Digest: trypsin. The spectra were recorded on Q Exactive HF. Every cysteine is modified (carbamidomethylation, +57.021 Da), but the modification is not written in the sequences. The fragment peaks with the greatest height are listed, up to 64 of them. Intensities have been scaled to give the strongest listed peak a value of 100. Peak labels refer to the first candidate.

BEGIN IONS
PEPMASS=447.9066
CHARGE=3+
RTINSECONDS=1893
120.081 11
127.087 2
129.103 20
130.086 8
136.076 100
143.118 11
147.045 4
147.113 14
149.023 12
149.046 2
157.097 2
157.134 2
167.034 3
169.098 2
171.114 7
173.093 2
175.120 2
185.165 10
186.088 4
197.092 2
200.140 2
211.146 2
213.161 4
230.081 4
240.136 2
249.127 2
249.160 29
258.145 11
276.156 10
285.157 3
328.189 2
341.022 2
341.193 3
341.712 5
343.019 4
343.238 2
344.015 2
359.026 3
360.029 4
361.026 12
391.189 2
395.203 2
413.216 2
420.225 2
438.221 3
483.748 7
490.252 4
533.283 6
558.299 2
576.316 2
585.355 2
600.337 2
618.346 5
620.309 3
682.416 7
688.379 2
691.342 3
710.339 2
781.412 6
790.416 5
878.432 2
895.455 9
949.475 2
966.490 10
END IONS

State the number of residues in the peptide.
11 residues long.

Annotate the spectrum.
| m/z | ion |
|---|---|
| 147.113 | y1 +K |
| 276.156 | y2 +E |
| 490.252 | y4 +VD |
| 618.346 | y5 +K |
| 781.412 | y6 +Y |
| 895.455 | y7 +N |
| 966.490 | y8 +A |
| 483.748 | y8++ |
| 533.283 | y9++ +V |
| 129.103 | y1-H2O |
| 130.086 | y1-NH3 |
| 258.145 | y2-H2O |
| 600.337 | y5-H2O |
| 878.432 | y7-NH3 |
| 949.475 | y8-NH3 |
| 249.160 | a2 |
| 143.118 | internal-VA-CO |
| 171.114 | internal-VA |
| 185.165 | internal-IV-CO |
| 186.088 | internal-AN |
| 213.161 | internal-IV |
| 285.157 | internal-VAN |
| 136.076 | imm. Y |

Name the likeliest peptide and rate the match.
* YIVANYKVDEK: confident